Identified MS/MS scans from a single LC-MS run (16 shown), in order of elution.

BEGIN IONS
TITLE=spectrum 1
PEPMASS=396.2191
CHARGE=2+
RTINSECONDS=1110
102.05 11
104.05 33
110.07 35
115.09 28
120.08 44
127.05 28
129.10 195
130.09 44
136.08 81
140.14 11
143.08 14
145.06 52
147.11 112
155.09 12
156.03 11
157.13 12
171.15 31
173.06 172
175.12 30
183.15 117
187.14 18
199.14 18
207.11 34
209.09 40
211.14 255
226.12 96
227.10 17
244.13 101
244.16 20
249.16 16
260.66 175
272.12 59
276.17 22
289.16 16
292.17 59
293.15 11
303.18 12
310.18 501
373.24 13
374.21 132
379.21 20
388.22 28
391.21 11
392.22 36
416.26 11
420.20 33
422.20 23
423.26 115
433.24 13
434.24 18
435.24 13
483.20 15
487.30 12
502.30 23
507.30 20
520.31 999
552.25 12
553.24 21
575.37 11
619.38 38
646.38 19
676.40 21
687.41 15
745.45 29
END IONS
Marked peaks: 129.10 y1-H2O | 130.09 y1-NH3 | 136.08 Y immonium | 145.06 a2 | 147.11 y1 | 173.06 b2 | 183.15 internal PL-CO | 211.14 internal PL | 244.13 a3 | 260.66 y4^2 | 272.12 b3 | 292.17 y2-H2O | 293.15 y2-NH3 | 310.18 y2 | 374.21 internal PLY | 423.26 y3 | 502.30 y4-H2O | 520.31 y4 | 619.38 y5 | 676.40 y6
First choice: DGVPLYK
Posterior probability: 0.99
Formula: C37H58N8O11 | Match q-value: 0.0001 | Order taken from the database: none

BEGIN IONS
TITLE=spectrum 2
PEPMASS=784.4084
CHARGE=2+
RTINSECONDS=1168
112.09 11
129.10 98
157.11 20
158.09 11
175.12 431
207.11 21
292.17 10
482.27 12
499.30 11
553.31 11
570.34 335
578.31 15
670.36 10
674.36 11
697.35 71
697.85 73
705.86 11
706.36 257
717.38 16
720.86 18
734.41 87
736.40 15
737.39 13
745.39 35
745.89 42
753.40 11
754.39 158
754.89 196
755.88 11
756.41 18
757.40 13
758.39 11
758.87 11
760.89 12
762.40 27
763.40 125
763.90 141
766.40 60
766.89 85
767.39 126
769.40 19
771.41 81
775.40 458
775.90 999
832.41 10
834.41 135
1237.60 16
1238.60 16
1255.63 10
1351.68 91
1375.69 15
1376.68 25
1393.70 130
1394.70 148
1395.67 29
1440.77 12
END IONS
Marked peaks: 112.09 R-NH3 immonium | 157.11 y1-H2O | 158.09 y1-NH3 | 175.12 y1 | 207.11 a2 | 697.35 b12^2 | 697.85 b12^2+i | 717.38 y5-NH3 | 734.41 y5 | 775.40 prec-H2O^2 | 775.90 prec-NH3^2 | 832.41 y6-NH3 | 834.41 b8 | 1237.60 b11 | 1238.60 b11+i | 1375.69 b12-H2O | 1376.68 b12-NH3 | 1393.70 b12 | 1394.70 b12+i
First choice: SFSGLRADQFQRR
Posterior probability: 0.90
Formula: C67H106N24O20 | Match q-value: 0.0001 | Order taken from the database: S1-D8, Q9-Q11

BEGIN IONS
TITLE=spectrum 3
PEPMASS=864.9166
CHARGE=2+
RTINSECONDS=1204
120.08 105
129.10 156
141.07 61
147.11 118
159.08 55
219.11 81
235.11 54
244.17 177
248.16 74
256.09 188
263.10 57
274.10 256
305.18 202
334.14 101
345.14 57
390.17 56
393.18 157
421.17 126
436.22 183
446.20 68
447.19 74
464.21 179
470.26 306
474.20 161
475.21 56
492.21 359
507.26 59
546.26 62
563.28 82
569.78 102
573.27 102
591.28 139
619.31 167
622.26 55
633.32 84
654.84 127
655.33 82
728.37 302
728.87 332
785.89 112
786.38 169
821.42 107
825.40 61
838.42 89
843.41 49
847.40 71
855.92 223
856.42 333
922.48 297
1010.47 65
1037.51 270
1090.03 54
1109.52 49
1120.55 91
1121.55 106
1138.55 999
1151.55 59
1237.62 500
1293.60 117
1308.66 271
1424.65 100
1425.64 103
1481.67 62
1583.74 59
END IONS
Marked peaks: 120.08 F immonium | 129.10 y1-H2O | 141.07 b2-H2O | 147.11 y1 | 159.08 b2 | 219.11 internal FA | 235.11 internal DF-CO | 248.16 y2 | 256.09 b3-H2O | 263.10 internal DF | 274.10 b3 | 305.18 y3 | 334.14 internal DFA | 393.18 a4 | 421.17 b4 | 436.22 y4 | 464.21 a5 | 474.20 b5-H2O | 492.21 b5 | 507.26 y5 | 563.28 a6 | 569.78 y11^2 | 573.27 b6-H2O | 591.28 b6 | 619.31 y12^2 | 654.84 y13^2 | 728.37 y14^2 | 728.87 y14^2+i | 785.89 y15^2 | 821.42 y8 | 855.92 prec-H2O^2 | 856.42 prec-H2O^2+i | 922.48 y9 | 1037.51 y10 | 1120.55 y11-H2O | 1121.55 y11-H2O+i | 1138.55 y11 | 1237.62 y12 | 1293.60 b13 | 1308.66 y13 | 1424.65 b14 | 1425.64 b14+i | 1481.67 b15
First choice: GTDFAVTDTSRAAMGTK
Posterior probability: 0.99
Formula: C71H117N21O27S | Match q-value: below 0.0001 | Order taken from the database: G1-T2, S10-A12

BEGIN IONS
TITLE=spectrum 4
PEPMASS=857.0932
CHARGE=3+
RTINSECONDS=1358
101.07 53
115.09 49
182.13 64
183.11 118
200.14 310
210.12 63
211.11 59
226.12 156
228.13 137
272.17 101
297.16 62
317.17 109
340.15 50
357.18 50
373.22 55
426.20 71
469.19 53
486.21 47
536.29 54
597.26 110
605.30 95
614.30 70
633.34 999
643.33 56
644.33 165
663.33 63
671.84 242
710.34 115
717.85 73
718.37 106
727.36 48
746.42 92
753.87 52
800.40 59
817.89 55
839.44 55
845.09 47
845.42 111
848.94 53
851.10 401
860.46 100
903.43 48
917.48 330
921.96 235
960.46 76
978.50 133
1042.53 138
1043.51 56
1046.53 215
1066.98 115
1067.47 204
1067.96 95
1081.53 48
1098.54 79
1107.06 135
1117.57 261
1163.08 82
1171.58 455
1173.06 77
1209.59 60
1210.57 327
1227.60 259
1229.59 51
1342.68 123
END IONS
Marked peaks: 101.07 a1 | 200.14 a2 | 210.12 b2-H2O | 211.11 b2-NH3 | 226.12 internal PQ | 228.13 b2 | 272.17 y2 | 297.16 internal PQA | 317.17 y5^2 | 340.15 b3-NH3 | 357.18 b3 | 373.22 y3 | 426.20 internal EPQA | 469.19 b4-NH3 | 486.21 b4 | 536.29 y4 | 597.26 b5-NH3 | 605.30 b11-H2O^2 | 614.30 b11^2 | 633.34 y5 | 663.33 y12-NH3^2 | 671.84 y12^2 | 717.85 b13-H2O^2 | 727.36 b6 | 746.42 y6 | 753.87 b14-NH3^2 | 817.89 b15-H2O^2 | 851.10 prec-H2O^3 | 860.46 y7 | 903.43 b17-H2O^2 | 917.48 y8 | 921.96 y17^2 | 960.46 b18-NH3^2 | 978.50 y18^2 | 1042.53 y19^2 | 1046.53 y9 | 1081.53 b10-NH3 | 1107.06 y20^2 | 1117.57 y10 | 1171.58 y21^2 | 1209.59 b11-H2O | 1210.57 b11-NH3 | 1227.60 b11 | 1342.68 y12
First choice: QVEEQIGRGTEPQAEGNIPYTPR
Posterior probability: 0.99
Formula: C109H173N33O39 | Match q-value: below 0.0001 | Order taken from the database: Q1-V2, G7-E11, P12-Q13, P22-R23

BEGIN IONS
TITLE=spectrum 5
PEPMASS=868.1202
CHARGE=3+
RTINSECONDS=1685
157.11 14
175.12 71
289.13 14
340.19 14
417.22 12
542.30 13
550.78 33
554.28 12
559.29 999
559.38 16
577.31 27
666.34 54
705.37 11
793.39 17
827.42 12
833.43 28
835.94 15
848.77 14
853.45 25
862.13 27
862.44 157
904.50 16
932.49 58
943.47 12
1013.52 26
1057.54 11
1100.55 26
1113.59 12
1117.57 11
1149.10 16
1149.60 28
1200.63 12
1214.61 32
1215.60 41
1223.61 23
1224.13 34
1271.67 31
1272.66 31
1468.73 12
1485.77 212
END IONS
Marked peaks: 157.11 y1-H2O | 175.12 y1 | 289.13 y2-NH3 | 340.19 internal PLE | 417.22 b8^2 | 542.30 b6 | 550.78 y10-NH3^2 | 554.28 internal PLEVD | 559.29 y10^2 | 577.31 y5 | 666.34 y12^2 | 705.37 b7 | 793.39 y7 | 827.42 b16^2 | 833.43 b8 | 835.94 y15^2 | 862.13 prec-H2O^3 | 862.44 prec-NH3^3 | 904.50 a9 | 932.49 b9 | 1013.52 b19^2 | 1100.55 y10-NH3 | 1113.59 b21^2 | 1117.57 y10 | 1149.10 b22^2 | 1149.60 b22^2+i | 1214.61 b23^2 | 1215.60 y11-NH3 | 1223.61 y23^2 | 1271.67 b12 | 1272.66 b12+i | 1468.73 b14-NH3 | 1485.77 b14
First choice: RVGGATYQVPLEVDPARSESLAMR
Posterior probability: 0.99
Formula: C111H184N34O36S | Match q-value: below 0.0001 | Order taken from the database: V2-T6, P10-E12, V13-D14, P15-A16, S18-E19, S20-L21

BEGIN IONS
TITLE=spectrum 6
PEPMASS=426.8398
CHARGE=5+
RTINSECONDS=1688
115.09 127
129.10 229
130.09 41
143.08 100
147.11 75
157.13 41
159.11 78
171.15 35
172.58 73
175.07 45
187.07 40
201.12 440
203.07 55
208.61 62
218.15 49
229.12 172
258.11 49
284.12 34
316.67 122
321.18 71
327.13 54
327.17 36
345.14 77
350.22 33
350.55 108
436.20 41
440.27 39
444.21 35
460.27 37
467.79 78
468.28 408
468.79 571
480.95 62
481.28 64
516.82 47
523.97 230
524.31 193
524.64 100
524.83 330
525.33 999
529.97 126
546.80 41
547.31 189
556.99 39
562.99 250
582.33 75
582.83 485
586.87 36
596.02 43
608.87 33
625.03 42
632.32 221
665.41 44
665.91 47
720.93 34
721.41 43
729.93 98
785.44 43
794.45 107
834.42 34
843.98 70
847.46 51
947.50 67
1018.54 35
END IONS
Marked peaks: 115.09 a2 | 129.10 y1-H2O | 130.09 y1-NH3 | 143.08 b2 | 147.11 y1 | 258.11 b3 | 316.67 y6^2 | 321.18 y3 | 327.13 b4-H2O | 345.14 b4 | 436.20 y4 | 444.21 b5 | 529.97 y14^3 | 562.99 y15^3 | 596.02 y16^3 | 608.87 y11^2 | 625.03 y17^3 | 632.32 y6 | 665.41 y12^2 | 665.91 y12^2+i | 720.93 y13-H2O^2 | 721.41 y13-NH3^2 | 729.93 y13^2 | 785.44 y14-H2O^2 | 794.45 y14^2 | 843.98 y15^2 | 847.46 y8
First choice: AADSVVEELKKISKPVDSSK
Posterior probability: 0.99
Formula: C92H160N24O33 | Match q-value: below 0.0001 | Order taken from the database: K10-I12, S13-K14, P15-V16

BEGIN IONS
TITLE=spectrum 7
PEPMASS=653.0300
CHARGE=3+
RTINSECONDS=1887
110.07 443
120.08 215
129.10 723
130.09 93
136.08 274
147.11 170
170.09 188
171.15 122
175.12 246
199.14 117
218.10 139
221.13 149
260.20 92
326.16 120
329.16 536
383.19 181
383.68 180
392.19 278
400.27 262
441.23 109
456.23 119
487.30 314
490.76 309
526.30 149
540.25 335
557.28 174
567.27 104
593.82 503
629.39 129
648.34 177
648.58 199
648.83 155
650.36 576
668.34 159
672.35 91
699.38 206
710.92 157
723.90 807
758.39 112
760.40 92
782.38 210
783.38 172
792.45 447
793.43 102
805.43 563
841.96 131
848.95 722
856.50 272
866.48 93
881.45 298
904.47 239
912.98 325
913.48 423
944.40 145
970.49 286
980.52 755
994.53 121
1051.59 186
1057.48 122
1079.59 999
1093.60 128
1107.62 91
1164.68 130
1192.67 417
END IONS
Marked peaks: 120.08 F immonium | 129.10 y1-H2O | 130.09 y1-NH3 | 136.08 Y immonium | 147.11 y1 | 218.10 a2 | 260.20 y2 | 629.39 y11^2 | 648.34 b10-NH3^2 | 710.92 y12^2 | 792.45 y13^2 | 856.50 y14^2
First choice: NMKYYPIRFVNGTLLK
Posterior probability: 0.90
Formula: C92H145N23O22S | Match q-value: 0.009 | Order taken from the database: N1-M2, P6-L14
Likely co-fragmented peptide: GRDPNKDQSYFLSLMRPDQIAR (4+), giving 175.12 y1 | 329.16 b3 | 487.30 y4 | 668.34 b6 | 699.38 y6 | 783.38 b7

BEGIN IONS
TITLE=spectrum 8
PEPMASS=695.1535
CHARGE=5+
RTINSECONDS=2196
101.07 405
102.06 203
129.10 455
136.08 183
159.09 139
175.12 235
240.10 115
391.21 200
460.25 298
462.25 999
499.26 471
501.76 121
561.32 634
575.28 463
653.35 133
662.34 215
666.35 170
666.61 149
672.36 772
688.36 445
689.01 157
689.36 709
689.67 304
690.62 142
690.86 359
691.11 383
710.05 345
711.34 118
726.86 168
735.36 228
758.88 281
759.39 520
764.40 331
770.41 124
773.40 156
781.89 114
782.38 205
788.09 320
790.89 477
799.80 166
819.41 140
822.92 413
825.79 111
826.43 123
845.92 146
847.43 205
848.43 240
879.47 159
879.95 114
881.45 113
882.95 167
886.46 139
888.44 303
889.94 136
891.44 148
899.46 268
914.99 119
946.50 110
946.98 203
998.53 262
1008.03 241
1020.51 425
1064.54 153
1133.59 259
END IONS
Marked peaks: 101.07 Q immonium | 102.06 E immonium | 175.12 y1 | 391.21 y3 | 462.25 y4 | 499.26 b5 | 561.32 y5 | 662.34 b12^2 | 672.36 y6-NH3 | 711.34 b7 | 726.86 b13^2 | 790.89 b14^2 | 845.92 y15-NH3^2 | 847.43 b15^2 | 882.95 b16^2 | 889.94 y16^2 | 946.98 b17^2 | 1020.51 b18^2
First choice: RAAAEPDNKELQEQLAQFSKEAAEQQVALCR
Posterior probability: 0.90
Formula: C146H239N45O51S | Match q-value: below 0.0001 | Order taken from the database: R1-E5, P6-D7, N8-Q12, S19-Q26, L29-C30
Likely co-fragmented peptide: DYQRTALTAIKEGKWQEALDAVDR (4+), giving 460.25 y4 | 575.28 y5 | 688.36 y6 | 848.43 b7 | 888.44 y8 | 1133.59 b10

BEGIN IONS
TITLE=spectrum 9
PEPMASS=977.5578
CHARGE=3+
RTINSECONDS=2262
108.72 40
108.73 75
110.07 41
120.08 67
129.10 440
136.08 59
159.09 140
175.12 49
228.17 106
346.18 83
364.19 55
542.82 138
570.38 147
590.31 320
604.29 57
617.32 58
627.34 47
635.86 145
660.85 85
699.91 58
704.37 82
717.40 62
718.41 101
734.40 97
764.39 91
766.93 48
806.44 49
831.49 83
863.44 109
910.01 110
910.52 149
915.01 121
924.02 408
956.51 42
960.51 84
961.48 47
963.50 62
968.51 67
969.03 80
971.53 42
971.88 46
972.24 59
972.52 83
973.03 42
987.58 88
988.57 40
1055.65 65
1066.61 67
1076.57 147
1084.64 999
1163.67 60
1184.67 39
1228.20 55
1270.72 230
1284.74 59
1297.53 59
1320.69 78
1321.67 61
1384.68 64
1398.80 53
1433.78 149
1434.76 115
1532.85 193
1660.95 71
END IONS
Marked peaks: 120.08 F immonium | 129.10 y1-H2O | 136.08 Y immonium | 159.09 y3-H2O^2 | 228.17 internal VK | 346.18 b3-H2O | 364.19 b3 | 542.82 y11^2 | 590.31 y6 | 627.34 y12-NH3^2 | 635.86 y12^2 | 660.85 b12^2 | 699.91 y13^2 | 717.40 b13^2 | 718.41 y7 | 766.93 b14^2 | 831.49 y8 | 915.01 b16-H2O^2 | 924.02 b16^2 | 963.50 b9 | 971.88 prec-NH3^3 | 987.58 y10 | 1066.61 y11-H2O | 1076.57 b10 | 1084.64 y11 | 1270.72 y12 | 1320.69 b12 | 1398.80 y13 | 1433.78 b13 | 1532.85 b14 | 1660.95 b15
First choice: YSILEGGSRIPFIVKWPGVIKPGTTSK
Posterior probability: 0.90
Formula: C138H220N34O36 | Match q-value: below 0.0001 | Order taken from the database: Y1-I3, L4-R9, P11-F12, G18-V19, P22-K27

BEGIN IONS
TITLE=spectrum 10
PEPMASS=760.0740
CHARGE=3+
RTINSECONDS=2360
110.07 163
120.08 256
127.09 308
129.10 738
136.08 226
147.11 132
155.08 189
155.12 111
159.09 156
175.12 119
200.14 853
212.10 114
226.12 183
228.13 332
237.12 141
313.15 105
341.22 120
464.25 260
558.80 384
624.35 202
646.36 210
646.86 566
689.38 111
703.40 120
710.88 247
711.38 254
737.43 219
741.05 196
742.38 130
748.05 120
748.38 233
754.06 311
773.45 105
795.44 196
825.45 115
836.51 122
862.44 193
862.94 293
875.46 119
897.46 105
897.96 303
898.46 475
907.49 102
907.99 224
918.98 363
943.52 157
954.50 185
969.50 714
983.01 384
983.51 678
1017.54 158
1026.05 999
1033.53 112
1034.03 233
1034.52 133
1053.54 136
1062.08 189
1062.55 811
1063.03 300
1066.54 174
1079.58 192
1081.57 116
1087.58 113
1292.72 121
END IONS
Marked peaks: 136.08 Y immonium | 175.12 y1 | 200.14 a2 | 228.13 b2 | 341.22 b3 | 710.88 y12^2 | 711.38 y12^2+i | 875.46 y15^2 | 897.46 b9-H2O | 918.98 y16^2 | 969.50 y17^2 | 1026.05 y18^2
First choice: NILTSTLDGLRAEGLYKEER
Posterior probability: 0.90
Formula: C98H164N28O34 | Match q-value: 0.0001 | Order taken from the database: N1-I2, T6-D8, G9-E19

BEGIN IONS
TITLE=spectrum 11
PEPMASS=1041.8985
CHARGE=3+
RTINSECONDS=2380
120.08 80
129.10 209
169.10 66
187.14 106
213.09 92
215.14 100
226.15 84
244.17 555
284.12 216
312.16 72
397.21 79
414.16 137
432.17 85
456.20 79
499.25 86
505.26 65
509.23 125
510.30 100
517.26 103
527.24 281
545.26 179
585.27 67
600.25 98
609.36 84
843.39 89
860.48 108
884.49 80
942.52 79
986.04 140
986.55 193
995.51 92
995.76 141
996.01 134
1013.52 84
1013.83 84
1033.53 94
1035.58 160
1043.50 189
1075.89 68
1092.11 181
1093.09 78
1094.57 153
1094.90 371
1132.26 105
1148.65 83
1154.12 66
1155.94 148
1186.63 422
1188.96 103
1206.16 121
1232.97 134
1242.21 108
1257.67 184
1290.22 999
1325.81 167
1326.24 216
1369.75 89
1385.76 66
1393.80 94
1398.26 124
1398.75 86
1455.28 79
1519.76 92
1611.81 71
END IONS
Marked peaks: 129.10 y1-H2O | 187.14 a2 | 215.14 b2 | 284.12 internal PAD | 312.16 b3-H2O | 397.21 internal PADL | 456.20 b5-H2O | 505.26 y5 | 517.26 a6 | 527.24 b6-H2O | 545.26 b6 | 609.36 internal PADLLV | 860.48 y8 | 942.52 y20^2 | 986.04 y21^2 | 986.55 y21^2+i | 1035.58 y22^2 | 1092.11 y23^2 | 1148.65 y24^2 | 1186.63 y12 | 1257.67 y13 | 1290.22 y27^2 | 1385.76 y14 | 1455.28 y31^2
First choice: LTDGSAPADLLVSGGVITAKAPAGTLLESAAEK
Posterior probability: 0.90
Formula: C136H231N35O48 | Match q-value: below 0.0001 | Order taken from the database: L1-T2, D3-A6, P7-D9, G14-A19, P22-T25, L26-E28, S29-K33

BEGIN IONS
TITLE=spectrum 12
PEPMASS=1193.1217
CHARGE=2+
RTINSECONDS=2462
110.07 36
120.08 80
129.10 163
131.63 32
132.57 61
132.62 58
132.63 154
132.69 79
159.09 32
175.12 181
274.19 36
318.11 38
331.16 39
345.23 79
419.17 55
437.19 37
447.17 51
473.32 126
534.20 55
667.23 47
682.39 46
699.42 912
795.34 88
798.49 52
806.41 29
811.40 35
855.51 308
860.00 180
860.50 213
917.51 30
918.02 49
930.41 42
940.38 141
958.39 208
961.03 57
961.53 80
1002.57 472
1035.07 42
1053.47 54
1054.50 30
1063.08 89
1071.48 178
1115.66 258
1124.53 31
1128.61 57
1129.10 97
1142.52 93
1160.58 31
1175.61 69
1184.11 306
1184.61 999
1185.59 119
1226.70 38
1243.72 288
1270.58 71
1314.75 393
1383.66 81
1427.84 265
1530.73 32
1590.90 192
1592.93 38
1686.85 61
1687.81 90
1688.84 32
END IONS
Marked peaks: 120.08 F immonium | 175.12 y1 | 274.19 y2 | 318.11 b3 | 331.16 internal SDK | 345.23 y3 | 447.17 b4-H2O | 473.32 y4 | 534.20 b5-H2O | 682.39 y6-NH3 | 699.42 y6 | 795.34 b7 | 798.49 y7 | 855.51 y8 | 860.00 y15^2 | 860.50 y15^2+i | 917.51 y16^2 | 918.02 y16^2+i | 930.41 a8 | 940.38 b8-H2O | 958.39 b8 | 961.03 y17^2 | 961.53 y17^2+i | 1002.57 y9 | 1053.47 b9-H2O | 1063.08 y19^2 | 1071.48 b9 | 1115.66 y10 | 1128.61 y20^2 | 1142.52 b10 | 1184.11 prec-H2O^2 | 1184.61 prec-NH3^2 | 1226.70 y11-NH3 | 1243.72 y11 | 1270.58 b11 | 1314.75 y12 | 1383.66 b12 | 1427.84 y13 | 1530.73 b13 | 1590.90 y14
First choice: EMGFSDKYLAQIFGVPEKAVR
Posterior probability: 0.99
Formula: C109H169N27O31S | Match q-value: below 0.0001 | Order taken from the database: P16-E17

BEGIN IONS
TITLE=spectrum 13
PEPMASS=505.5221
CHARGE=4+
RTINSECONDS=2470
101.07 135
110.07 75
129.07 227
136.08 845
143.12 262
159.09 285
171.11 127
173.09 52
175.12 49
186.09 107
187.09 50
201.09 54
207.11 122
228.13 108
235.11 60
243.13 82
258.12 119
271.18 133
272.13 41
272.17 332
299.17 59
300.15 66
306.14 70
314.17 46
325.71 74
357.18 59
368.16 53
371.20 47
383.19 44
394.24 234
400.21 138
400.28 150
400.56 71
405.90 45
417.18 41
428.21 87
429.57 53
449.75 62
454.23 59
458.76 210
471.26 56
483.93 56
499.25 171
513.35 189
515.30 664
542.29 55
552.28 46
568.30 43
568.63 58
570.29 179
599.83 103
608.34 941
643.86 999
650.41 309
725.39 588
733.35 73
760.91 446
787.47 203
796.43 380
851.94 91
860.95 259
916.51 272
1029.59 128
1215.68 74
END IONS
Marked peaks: 101.07 a2 | 110.07 H immonium | 129.07 b2 | 136.08 Y immonium | 143.12 internal GL-CO | 159.09 W immonium | 171.11 internal GL | 173.09 internal EA-CO | 175.12 y1 | 186.09 b3 | 201.09 internal EA | 207.11 internal AY-CO | 228.13 internal GGL | 235.11 internal AY | 243.13 internal LE | 258.12 internal AW | 271.18 a4 | 272.13 internal EAA | 272.17 y2 | 299.17 b4 | 306.14 internal AAY | 314.17 internal LEA | 325.71 y5^2 | 357.18 internal GGLE | 394.24 y6^2 | 405.90 y9^3 | 428.21 b5 | 429.57 y10^3 | 449.75 y7-H2O^2 | 458.76 y7^2 | 471.26 a6 | 483.93 y11^3 | 499.25 b6 | 513.35 y4 | 515.30 y8^2 | 542.29 a7 | 552.28 b7-H2O | 570.29 b7 | 599.83 y9-NH3^2 | 608.34 y9^2 | 643.86 y10^2 | 650.41 y5 | 725.39 y11^2 | 733.35 b8 | 760.91 y12^2 | 787.47 y6 | 796.43 y13^2 | 851.94 y14-H2O^2 | 860.95 y14^2 | 916.51 y7 | 1029.59 y8 | 1215.68 y9
First choice: AGGLEAAYAWIEHHLKPR
Posterior probability: 0.99
Formula: C93H139N27O24 | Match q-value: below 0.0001 | Order taken from the database: A1-G2, L15-K16

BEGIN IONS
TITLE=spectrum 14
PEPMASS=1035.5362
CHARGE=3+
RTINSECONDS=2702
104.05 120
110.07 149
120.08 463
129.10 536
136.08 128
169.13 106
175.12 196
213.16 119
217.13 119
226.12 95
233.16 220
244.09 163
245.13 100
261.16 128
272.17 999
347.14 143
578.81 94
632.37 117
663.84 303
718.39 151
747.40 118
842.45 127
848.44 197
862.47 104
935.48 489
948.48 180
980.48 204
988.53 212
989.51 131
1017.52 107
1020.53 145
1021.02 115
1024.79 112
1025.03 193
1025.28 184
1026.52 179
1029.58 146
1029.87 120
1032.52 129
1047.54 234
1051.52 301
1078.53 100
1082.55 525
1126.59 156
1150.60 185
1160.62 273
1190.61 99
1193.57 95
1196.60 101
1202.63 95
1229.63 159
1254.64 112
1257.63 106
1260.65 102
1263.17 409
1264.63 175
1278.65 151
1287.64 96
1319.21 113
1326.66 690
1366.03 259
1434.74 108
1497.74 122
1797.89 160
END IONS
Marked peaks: 120.08 F immonium | 136.08 Y immonium | 175.12 y1 | 632.37 y6 | 663.84 y12^2 | 747.40 y7 | 848.44 y8 | 935.48 y9 | 948.48 b8 | 1021.02 y20-NH3^2 | 1029.87 prec-NH3^3 | 1047.54 b9 | 1082.55 y10 | 1126.59 y22-H2O^2 | 1160.62 b10 | 1190.61 y23-H2O^2 | 1229.63 y11 | 1287.64 b24^2 | 1326.66 y12 | 1497.74 y14 | 1797.89 y18
First choice: SYLDNNKIVIFAAGTGNPFFSTDTTAALR
Posterior probability: 0.90
Formula: C140H214N36O44 | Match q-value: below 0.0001 | Order taken from the database: S1-I8, A12-T15, G16-N17, T25-L28

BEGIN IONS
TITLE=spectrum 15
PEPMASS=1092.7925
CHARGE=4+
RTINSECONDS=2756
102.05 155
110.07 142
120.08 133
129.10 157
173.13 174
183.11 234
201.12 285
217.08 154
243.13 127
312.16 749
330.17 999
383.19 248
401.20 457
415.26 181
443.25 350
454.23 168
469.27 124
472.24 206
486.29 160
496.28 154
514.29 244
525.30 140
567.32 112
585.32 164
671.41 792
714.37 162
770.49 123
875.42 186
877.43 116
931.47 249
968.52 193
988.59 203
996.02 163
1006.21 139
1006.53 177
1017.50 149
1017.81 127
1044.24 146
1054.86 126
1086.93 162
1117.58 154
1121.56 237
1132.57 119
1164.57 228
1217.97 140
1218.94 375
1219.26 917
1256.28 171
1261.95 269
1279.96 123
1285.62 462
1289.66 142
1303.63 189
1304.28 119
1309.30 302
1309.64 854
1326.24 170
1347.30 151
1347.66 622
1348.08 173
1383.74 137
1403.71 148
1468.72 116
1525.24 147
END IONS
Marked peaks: 102.05 E immonium | 120.08 F immonium | 129.10 y1-H2O | 173.13 a2 | 183.11 b2-H2O | 201.12 b2 | 217.08 internal SE | 243.13 internal EL | 312.16 b3-H2O | 330.17 b3 | 401.20 internal SELA | 415.26 a4 | 443.25 b4 | 486.29 a5 | 496.28 b5-H2O | 514.29 b5 | 525.30 internal PKEVA | 567.32 b6-H2O | 585.32 b6 | 671.41 y6 | 714.37 b7 | 770.49 y7 | 877.43 b8 | 931.47 y17^2 | 988.59 y9 | 1054.86 y28^3 | 1121.56 y30^3 | 1164.57 y31^3 | 1218.94 y32^3 | 1219.26 y32^3+i | 1261.95 y33^3 | 1285.62 y34^3 | 1303.63 y23^2 | 1309.30 y35^3 | 1309.64 y35^3+i | 1403.71 y25^2 | 1525.24 y27^2
First choice: LSELAAEYESLLNELSEEDKDKPFVNDEGDAFVPKEVAK
Posterior probability: 0.90
Formula: C193H299N45O70 | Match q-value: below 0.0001 | Order taken from the database: L1-S2, S10-L11, N13-E14, L15-S16, E17-K22, P23-D30, A31-F32, P34-K39

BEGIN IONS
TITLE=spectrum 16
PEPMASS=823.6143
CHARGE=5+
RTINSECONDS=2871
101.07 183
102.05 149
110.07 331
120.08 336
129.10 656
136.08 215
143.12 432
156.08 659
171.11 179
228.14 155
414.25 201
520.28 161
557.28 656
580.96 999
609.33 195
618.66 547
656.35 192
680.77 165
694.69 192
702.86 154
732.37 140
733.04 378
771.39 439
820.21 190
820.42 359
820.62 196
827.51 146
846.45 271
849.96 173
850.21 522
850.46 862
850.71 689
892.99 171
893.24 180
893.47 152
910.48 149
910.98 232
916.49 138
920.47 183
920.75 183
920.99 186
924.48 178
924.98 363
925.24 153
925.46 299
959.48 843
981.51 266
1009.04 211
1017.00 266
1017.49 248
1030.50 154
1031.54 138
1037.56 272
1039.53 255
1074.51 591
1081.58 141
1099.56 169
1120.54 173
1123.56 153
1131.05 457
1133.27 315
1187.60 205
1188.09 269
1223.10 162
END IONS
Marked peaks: 101.07 Q immonium | 102.05 a1 | 110.07 H immonium | 557.28 b15^3 | 580.96 b16^3 | 618.66 b17^3 | 656.35 b18^3 | 694.69 b19^3 | 702.86 b13^2 | 732.37 y12^2 | 733.04 b20^3 | 771.39 b14^2 | 820.21 prec-NH3^5 | 820.42 prec-NH3^5+i | 820.62 prec-NH3^5+2i | 959.48 y16^2 | 1017.00 y17^2 | 1074.51 y18^2 | 1131.05 y19^2 | 1187.60 y20^2 | 1223.10 y21^2
First choice: ERVPSGMHARPSVHQALLDDPELDEEISRICMDVLR
Posterior probability: 0.90
Formula: C173H285N53O57S3 | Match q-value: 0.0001 | Order taken from the database: E1-V13, P21-D24, E25-R36

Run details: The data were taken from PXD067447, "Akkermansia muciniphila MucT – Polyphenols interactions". Sample from Akkermansia muciniphila ATCC BAA-835. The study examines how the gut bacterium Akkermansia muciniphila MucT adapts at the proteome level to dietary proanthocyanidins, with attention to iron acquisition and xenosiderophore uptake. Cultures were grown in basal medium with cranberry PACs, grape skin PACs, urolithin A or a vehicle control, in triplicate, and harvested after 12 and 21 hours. Sample conditions: strain: MucT (ATCC BAA-835); material: cells; medium: basal medium; treatment: vehicle control; time: 21 h. The protease used was trypsin. Spectra were acquired by HCD fragmentation; the instrument was Orbitrap Exploris 480.